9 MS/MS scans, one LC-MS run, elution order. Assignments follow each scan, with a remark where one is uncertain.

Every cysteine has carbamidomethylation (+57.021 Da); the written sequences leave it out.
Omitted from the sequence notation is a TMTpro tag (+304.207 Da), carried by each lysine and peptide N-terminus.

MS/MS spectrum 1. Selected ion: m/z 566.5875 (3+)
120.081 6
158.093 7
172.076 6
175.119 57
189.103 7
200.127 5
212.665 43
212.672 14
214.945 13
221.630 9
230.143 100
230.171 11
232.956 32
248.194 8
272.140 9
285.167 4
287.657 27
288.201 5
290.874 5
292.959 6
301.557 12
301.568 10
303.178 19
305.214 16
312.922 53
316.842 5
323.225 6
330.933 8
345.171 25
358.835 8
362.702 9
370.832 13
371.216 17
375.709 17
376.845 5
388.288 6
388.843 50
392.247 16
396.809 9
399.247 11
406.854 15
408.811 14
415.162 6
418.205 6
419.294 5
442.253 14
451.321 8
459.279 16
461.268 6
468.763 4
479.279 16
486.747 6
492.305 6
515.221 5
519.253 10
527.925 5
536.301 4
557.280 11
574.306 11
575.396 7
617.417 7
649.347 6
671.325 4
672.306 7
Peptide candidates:
1. SSTS(ph)FDDDAGRR - 0.65
2. SST(ph)SFDDDAGRR - 0.30
These differ only in where the modification sits.
Ion assignments for the first candidate: 120.081 -> imm(F); 158.093 -> y1-NH3+; 175.119 -> y1+; 221.630 -> y4-NH3++; 230.143 -> y4++; 285.167 -> int(AGR); 287.657 -> y5++; 305.214 -> cleaved tag; 345.171 -> y6++; 371.216 -> y3-NH3+; 392.247 -> b1+; 442.253 -> y4-NH3+; 459.279 -> y4+; 461.268 -> b2-H2O+; 479.279 -> b2+; 557.280 -> y5-NH3+; 574.306 -> y5+; 649.347 -> b4-H3PO4+; 671.325 -> y6-H2O+; 672.306 -> y6-NH3+

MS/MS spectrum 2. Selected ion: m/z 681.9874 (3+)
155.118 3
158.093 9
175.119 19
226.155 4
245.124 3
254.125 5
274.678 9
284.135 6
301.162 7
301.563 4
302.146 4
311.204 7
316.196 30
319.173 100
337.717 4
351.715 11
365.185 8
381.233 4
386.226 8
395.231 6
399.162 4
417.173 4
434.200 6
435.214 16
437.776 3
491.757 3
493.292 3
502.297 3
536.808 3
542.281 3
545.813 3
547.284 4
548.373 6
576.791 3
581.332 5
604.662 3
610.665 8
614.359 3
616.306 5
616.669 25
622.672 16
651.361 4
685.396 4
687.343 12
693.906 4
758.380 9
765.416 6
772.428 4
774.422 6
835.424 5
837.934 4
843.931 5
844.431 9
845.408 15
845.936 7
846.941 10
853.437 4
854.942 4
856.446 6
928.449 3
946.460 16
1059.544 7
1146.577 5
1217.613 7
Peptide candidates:
1. SRT(ph)ASLTSAAS(ph)IDGSR - 0.70
2. S(ph)RTASLTSAAS(ph)IDGSR - 0.30
These differ only in where the modification sits.
Ion assignments for the first candidate: 158.093 -> y1-NH3+; 175.119 -> y1+; 245.124 -> y2-NH3+; 274.678 -> b2++; 301.162 -> y3-H2O+; 302.146 -> y3-NH3+; 316.196 -> b3-H3PO4++; 319.173 -> y3+; 351.715 -> b4-H3PO4++; 365.185 -> b3++; 395.231 -> b5-H3PO4++; 417.173 -> y4-NH3+; 434.200 -> y4+; 435.214 -> b5-H2O++; 491.757 -> b6-H2O++; 502.297 -> b7-H3PO4++; 542.281 -> b7-H2O++; 545.813 -> b8-H3PO4++; 547.284 -> y5+; 581.332 -> b9-H3PO4++; 616.306 -> y6-H3PO4+; 687.343 -> y7-H3PO4+; 758.380 -> y8-H3PO4+; 845.408 -> y9-H3PO4+; 946.460 -> y10-H3PO4+; 1059.544 -> y11-H3PO4+; 1146.577 -> y12-H3PO4+; 1217.613 -> y13-H3PO4+

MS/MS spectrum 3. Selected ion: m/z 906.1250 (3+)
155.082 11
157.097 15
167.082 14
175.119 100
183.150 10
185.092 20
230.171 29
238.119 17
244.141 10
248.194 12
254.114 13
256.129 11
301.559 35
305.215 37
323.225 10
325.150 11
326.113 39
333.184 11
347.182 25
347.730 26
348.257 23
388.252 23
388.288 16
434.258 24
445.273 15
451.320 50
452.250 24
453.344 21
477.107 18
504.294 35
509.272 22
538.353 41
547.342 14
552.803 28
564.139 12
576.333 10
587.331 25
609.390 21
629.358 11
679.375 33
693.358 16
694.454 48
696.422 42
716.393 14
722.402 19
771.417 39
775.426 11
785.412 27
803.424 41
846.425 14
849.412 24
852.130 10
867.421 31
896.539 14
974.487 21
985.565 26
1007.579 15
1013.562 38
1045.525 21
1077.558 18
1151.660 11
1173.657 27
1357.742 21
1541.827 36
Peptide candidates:
1. M(ox)GPSSSPIPSPSPS(ph)PTDSKR - 0.98
Ion assignments: 175.119 -> y1+; 305.215 -> cleaved tag; 347.730 -> y3++; 445.273 -> b2-CH4SO+; 452.250 -> b1+; 504.294 -> y6++; 509.272 -> b2+; 587.331 -> y8-H3PO4++; 629.358 -> b4-CH4SO+; 679.375 -> y10-H3PO4++; 693.358 -> b4+; 694.454 -> y3+; 716.393 -> b5-CH4SO+; 771.417 -> y12-H3PO4++; 803.424 -> b6-CH4SO+; 849.412 -> b6-H2O+; 867.421 -> b6+; 1007.579 -> y6+; 1013.562 -> b8-CH4SO+; 1077.558 -> b8+; 1173.657 -> y8-H3PO4+; 1357.742 -> y10-H3PO4+; 1541.827 -> y12-H3PO4+

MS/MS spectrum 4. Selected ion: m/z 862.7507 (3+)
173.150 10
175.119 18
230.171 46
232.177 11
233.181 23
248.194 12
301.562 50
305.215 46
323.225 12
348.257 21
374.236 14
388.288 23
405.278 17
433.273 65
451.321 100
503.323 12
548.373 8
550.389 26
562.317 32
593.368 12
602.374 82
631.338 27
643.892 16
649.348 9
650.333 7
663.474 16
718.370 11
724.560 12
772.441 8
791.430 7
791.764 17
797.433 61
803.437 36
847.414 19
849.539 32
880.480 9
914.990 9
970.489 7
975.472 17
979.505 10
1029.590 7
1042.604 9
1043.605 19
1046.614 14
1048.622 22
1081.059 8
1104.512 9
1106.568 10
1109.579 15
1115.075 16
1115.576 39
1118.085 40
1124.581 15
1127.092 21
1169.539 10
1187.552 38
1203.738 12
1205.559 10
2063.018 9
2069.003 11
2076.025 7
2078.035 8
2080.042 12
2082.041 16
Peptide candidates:
1. QESS(ph)EQET(ph)PTRGELVK - 0.50
2. QES(ph)SEQET(ph)PTRGELVK - 0.40
These differ only in where the modification sits.
Ion assignments for the first candidate: 305.215 -> cleaved tag; 405.278 -> a1+; 433.273 -> b1+; 451.321 -> y1+; 503.323 -> y6++; 550.389 -> y2+; 562.317 -> b2+; 593.368 -> y8-H2O++; 602.374 -> y8++; 631.338 -> b3-H2O+; 643.892 -> y9-H3PO4++; 649.348 -> b3+; 663.474 -> y3+; 718.370 -> b4-H3PO4+; 772.441 -> y11-H3PO4++; 847.414 -> b5-H3PO4+; 849.539 -> y5+; 975.472 -> b6-H3PO4+; 1104.512 -> b7-H3PO4+; 1203.738 -> y8+

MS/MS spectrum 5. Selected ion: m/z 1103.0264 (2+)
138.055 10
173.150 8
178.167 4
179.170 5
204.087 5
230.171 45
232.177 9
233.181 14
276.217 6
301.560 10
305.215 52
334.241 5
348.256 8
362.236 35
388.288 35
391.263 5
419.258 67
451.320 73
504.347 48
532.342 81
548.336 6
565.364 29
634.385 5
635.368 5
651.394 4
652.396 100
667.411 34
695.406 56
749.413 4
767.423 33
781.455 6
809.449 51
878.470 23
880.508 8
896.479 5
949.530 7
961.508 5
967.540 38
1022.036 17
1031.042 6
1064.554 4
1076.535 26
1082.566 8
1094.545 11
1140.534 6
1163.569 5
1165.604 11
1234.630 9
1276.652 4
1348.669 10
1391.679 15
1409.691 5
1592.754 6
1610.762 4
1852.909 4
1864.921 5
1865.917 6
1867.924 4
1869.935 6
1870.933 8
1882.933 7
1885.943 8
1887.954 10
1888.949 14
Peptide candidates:
1. GGLYNS(ph)M(ox)DSLDSNK - 0.95
Ion assignments: 305.215 -> cleaved tag; 334.241 -> a1+; 362.236 -> b1+; 391.263 -> a2+; 419.258 -> b2+; 451.320 -> y1+; 504.347 -> a3+; 532.342 -> b3+; 548.336 -> y2-NH3+; 565.364 -> y2+; 634.385 -> y3-H2O+; 635.368 -> y3-NH3+; 652.396 -> y3+; 667.411 -> a4+; 695.406 -> b4+; 749.413 -> y4-H2O+; 767.423 -> y4+; 781.455 -> a5+; 809.449 -> b5+; 878.470 -> b6-H3PO4+; 880.508 -> y5+; 949.530 -> y6-H2O+; 967.540 -> y6+; 1064.554 -> y7-H2O+; 1082.566 -> y7+; 1140.534 -> b8-H3PO4+; 1165.604 -> y8-CH4SO+

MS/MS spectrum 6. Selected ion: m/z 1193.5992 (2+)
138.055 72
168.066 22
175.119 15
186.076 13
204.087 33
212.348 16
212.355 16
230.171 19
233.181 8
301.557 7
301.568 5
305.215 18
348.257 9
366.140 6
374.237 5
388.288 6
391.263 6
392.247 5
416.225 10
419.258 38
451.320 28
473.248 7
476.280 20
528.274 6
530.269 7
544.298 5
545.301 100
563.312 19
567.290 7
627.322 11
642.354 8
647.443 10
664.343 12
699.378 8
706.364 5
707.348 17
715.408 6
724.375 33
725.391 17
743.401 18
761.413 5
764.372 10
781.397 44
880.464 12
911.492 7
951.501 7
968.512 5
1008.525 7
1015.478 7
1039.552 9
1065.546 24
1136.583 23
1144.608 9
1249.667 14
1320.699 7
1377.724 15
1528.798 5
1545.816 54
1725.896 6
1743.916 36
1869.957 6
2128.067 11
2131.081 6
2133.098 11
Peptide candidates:
1. NGS(ph)PTPAGALAGGAVGPPGGPGSR - 0.60
2. NGSPT(ph)PAGALAGGAVGPPGGPGSR - 0.35
These differ only in where the modification sits.
Ion assignments for the first candidate: 175.119 -> y1+; 305.215 -> cleaved tag; 391.263 -> a1+; 416.225 -> y4+; 419.258 -> b1+; 473.248 -> y5+; 476.280 -> b2+; 530.269 -> y6+; 545.301 -> b3-H3PO4+; 627.322 -> y7+; 642.354 -> b4-H3PO4+; 706.364 -> y8-H2O+; 707.348 -> y8-NH3+; 724.375 -> y8+; 743.401 -> b5-H3PO4+; 764.372 -> y9-NH3+; 781.397 -> y9+; 880.464 -> y10+; 911.492 -> b7-H3PO4+; 951.501 -> y11+; 968.512 -> b8-H3PO4+; 1008.525 -> y12+; 1039.552 -> b9-H3PO4+; 1065.546 -> y13+; 1136.583 -> y14+; 1144.608 -> prec-H3PO4++; 1249.667 -> y15+; 1320.699 -> y16+; 1377.724 -> y17+; 1528.798 -> y19-NH3+; 1545.816 -> y19+; 1725.896 -> y21-H2O+; 1743.916 -> y21+; 1869.957 -> y23-H3PO4+

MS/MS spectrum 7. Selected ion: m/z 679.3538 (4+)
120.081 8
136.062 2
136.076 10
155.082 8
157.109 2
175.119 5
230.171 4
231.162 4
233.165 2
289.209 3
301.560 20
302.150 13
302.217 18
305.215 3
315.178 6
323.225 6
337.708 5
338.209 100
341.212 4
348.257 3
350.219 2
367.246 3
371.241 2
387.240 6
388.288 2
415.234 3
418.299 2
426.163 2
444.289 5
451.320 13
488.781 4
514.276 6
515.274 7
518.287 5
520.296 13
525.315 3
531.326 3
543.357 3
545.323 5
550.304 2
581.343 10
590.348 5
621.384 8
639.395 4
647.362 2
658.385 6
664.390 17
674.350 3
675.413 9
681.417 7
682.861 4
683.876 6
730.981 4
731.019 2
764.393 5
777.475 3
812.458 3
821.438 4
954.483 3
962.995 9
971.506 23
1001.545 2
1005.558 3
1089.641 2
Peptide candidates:
1. RVDPGFIYNNNNNLPLRAS(ph)R - 0.90
Ion assignments: 120.081 -> imm(F); 136.076 -> imm(Y); 155.082 -> int(PG); 157.109 -> y1-H2O+; 175.119 -> y1+; 231.162 -> b1++; 302.150 -> int(PGF); 305.215 -> cleaved tag; 315.178 -> y3-H3PO4+; 338.209 -> b3++; 341.212 -> y6-H3PO4++; 367.246 -> int(PLR); 415.234 -> int(PGFI); 488.781 -> b6++; 543.357 -> b2-NH3+; 545.323 -> b7++; 658.385 -> b3-NH3+; 675.413 -> b3+; 681.417 -> y6-H3PO4+; 682.861 -> y12-H3PO4++; 683.876 -> b9++; 764.393 -> y13-H3PO4++; 812.458 -> b5-NH3+; 971.506 -> y17-H3PO4++; 1089.641 -> b7+

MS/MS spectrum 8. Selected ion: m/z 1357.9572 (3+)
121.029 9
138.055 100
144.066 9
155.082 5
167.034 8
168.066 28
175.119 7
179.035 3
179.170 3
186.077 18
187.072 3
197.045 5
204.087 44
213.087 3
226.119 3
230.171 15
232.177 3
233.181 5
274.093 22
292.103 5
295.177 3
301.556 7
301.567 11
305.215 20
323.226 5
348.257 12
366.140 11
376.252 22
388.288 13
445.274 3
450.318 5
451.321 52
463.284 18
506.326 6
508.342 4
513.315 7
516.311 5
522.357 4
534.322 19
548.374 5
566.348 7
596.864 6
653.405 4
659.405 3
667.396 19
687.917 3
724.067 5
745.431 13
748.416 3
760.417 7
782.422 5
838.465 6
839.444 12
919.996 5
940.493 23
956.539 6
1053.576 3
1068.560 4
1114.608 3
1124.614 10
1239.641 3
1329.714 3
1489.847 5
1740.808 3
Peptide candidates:
1. ASAPEKLS(ph)DGEYIS(ph)DGEEGEDAITGDTDK - 0.90
2. ASAPEKLS(ph)DGEY(ph)ISDGEEGEDAITGDTDK - 0.05
These differ only in where the modification sits.
Ion assignments for the first candidate: 305.215 -> cleaved tag; 348.257 -> a1+; 376.252 -> b1+; 445.274 -> b2-H2O+; 451.321 -> y1+; 463.284 -> b2+; 506.326 -> a3+; 516.311 -> b3-H2O+; 534.322 -> b3+; 566.348 -> y2+; 596.864 -> b6++; 653.405 -> b7++; 659.405 -> int(PEK); 667.396 -> y3+; 687.917 -> b8-H3PO4++; 745.431 -> b9-H3PO4++; 760.417 -> b5+; 782.422 -> y4+; 838.465 -> b11-H3PO4++; 839.444 -> y5+; 919.996 -> b12-H3PO4++; 940.493 -> y6+; 1053.576 -> y7+; 1124.614 -> y8+; 1239.641 -> y9+; 1489.847 -> b9-H3PO4+; 1740.808 -> y14+

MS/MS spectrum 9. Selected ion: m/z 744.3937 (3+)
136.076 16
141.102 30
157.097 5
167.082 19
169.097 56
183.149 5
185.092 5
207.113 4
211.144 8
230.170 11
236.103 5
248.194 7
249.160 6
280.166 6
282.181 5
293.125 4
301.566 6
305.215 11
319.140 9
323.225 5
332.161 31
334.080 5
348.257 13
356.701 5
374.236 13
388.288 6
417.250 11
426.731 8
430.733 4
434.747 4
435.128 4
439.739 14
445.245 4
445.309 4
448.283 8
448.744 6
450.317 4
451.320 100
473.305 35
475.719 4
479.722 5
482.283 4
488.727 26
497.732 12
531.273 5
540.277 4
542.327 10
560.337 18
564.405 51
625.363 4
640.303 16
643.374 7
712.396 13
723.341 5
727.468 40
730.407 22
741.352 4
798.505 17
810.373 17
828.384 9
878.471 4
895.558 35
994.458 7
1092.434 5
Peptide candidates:
1. S(ph)VSTS(ph)PSILPAYLK - 0.75
2. S(ph)VST(ph)SPSILPAYLK - 0.20
These differ only in where the modification sits.
Ion assignments for the first candidate: 136.076 -> imm(Y); 141.102 -> int(PA-CO); 157.097 -> int(PS-CO); 167.082 -> int(PS-H2O); 169.097 -> int(PA); 183.149 -> int(LP-CO); 185.092 -> int(PS); 211.144 -> int(LP); 282.181 -> int(LPA); 305.215 -> cleaved tag; 332.161 -> int(PAY); 445.245 -> int(LPAY); 448.283 -> y5++; 451.320 -> y1+; 473.305 -> b2-H3PO4+; 560.337 -> b3-H3PO4+; 564.405 -> y2+; 640.303 -> b3-H2O+; 727.468 -> y3+; 741.352 -> b4-H2O+; 798.505 -> y4+; 828.384 -> b5-H3PO4+; 895.558 -> y5+; 1092.434 -> b7-H2O+

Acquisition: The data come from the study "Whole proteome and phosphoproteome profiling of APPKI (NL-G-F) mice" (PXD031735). This sample is of Mus musculus origin. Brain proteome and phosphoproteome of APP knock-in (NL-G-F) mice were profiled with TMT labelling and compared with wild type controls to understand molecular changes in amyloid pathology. Sample conditions: material: brain. Protease for the digest: trypsin. Which instrument and fragmentation? Q Exactive HF and HCD.